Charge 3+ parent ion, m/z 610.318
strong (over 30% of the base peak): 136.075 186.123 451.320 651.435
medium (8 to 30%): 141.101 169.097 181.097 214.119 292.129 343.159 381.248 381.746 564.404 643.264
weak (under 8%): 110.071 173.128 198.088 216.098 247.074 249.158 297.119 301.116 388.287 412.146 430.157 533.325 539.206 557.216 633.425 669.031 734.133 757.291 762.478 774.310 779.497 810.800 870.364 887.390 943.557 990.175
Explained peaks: {"y1": 451.320, "y2": 564.404, "y3": 651.435, "y4": 779.497, "b2": 214.119, "b3": 343.159, "b6": 643.264, "b7": 774.310, "b8": 887.390, "y3-18": 633.425, "y4-17": 762.478, "y4-18^2": 381.248, "b7-17": 757.291, "b8-17": 870.364, "a2": 186.123, "int(QS-18)": 198.088, "int(QS)": 216.098, "int(DM)": 247.074, "int(YQ)": 292.129, "int(GQD)": 301.116, "int(EGQD)": 430.157, "imm Y": 136.075}
Assignment: NVEGQDMLYQSLK(tmtpro) [secure, 99%]
Modifications: a TMTpro tag on K13
Elemental formula: C73[13C]7H130N18[15N]2O26S
Calculated mass: 1827.9361 Da
Backbone bonds with an ion: 9 of 12
Observed mass: 1827.932 Da
Stretches of unproven order: N1-V2, G4-D6

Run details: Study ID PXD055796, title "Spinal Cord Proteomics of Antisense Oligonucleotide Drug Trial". Taxon: Homo sapiens. Conditions of this sample: run type: fraction series; material: spinal cord tissue; extract: high-pH reversed-phase peptide fraction; fraction: 57. Digested with trypsin. Instrument: Orbitrap Astral, HCD.